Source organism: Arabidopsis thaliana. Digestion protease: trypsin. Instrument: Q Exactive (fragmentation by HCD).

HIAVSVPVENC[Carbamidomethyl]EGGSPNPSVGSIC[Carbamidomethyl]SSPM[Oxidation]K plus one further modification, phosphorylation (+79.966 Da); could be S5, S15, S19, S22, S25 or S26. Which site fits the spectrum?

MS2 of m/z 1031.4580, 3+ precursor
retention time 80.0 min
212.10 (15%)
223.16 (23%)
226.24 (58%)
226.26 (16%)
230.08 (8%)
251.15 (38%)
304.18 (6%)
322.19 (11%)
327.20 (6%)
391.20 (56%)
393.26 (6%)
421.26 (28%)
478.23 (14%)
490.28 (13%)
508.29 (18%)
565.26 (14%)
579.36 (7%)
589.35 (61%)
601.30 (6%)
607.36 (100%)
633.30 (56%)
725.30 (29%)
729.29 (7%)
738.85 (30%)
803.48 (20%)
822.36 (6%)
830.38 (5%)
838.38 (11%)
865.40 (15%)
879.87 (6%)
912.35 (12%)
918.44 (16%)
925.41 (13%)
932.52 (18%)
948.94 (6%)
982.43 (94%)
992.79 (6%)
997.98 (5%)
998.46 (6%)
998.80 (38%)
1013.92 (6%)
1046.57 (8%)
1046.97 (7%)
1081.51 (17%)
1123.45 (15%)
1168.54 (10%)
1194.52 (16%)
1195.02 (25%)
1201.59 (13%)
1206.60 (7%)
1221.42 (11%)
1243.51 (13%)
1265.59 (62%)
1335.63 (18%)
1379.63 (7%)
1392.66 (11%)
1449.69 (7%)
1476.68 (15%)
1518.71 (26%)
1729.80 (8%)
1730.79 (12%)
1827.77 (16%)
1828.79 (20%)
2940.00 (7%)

On the basis of y(12)^2 at 633.30, y(14)^2 at 738.85 and y(12) at 1265.59, the site that fits is S15, not S19. S15 fits y(12)^2 at 633.30, y(9) at 982.43 and y(12) at 1265.59; the alternative, S22, fails to. S15 fits b(6) at 607.36, b(8) at 803.48 and b(12) at 1335.63; the alternative, S5, fails to. The modification is located at S15, i.e. HIAVSVPVENC[Carbamidomethyl]EGGS[Phospho]PNPSVGSIC[Carbamidomethyl]SSPM[Oxidation]K.

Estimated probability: 0.99
Annotated peaks: 391.20 y(3) +PM[Oxidation]K, 478.23 y(4) +S, 565.26 y(5) +S, 725.30 y(6) +C[Carbamidomethyl], 838.38 y(7) +I, 925.41 y(8) +S, 982.43 y(9) +G, 1081.51 y(10) +V, 1168.54 y(11) +S, 1265.59 y(12) +P, 633.30 y(12)^2, 1379.63 y(13) +N, 1476.68 y(14) +P, 738.85 y(14)^2, 1243.51 y(23)^2, 251.15 b(2) +HI, 322.19 b(3) +A, 421.26 b(4) +V, 508.29 b(5) +S, 607.36 b(6) +V, 803.48 b(8) +PV, 932.52 b(9) +E, 1046.57 b(10) +N, 1206.60 b(11) +C[Carbamidomethyl], 1335.63 b(12) +E, 1392.66 b(13) +G, 1449.69 b(14) +G, 1827.77 b(17) +S[Phospho]PN, 327.20 y(3)-CH4SO, 918.44 y(9)-CH4SO, 1201.59 y(12)-CH4SO, 601.30 y(12)-CH4SO^2, 830.38 y(17)-H3PO4^2, 1194.52 y(23)-H3PO4^2, 490.28 b(5)-H2O, 589.35 b(6)-H2O, 1518.71 b(15)-H3PO4, 1729.80 b(17)-H3PO4, 865.40 b(17)-H3PO4^2, 1046.97 b(20)-H2O^2, 223.16 a(2), 393.26 a(4), 579.36 a(6), 998.80 parent-H3PO4^3, 212.10 int(PN), 729.29 int(PVENC[Carbamidomethyl]E), 1195.02 y(23)-H3PO4^2 13C, 1730.79 b(17)-H3PO4 13C, 1828.79 b(17) 13C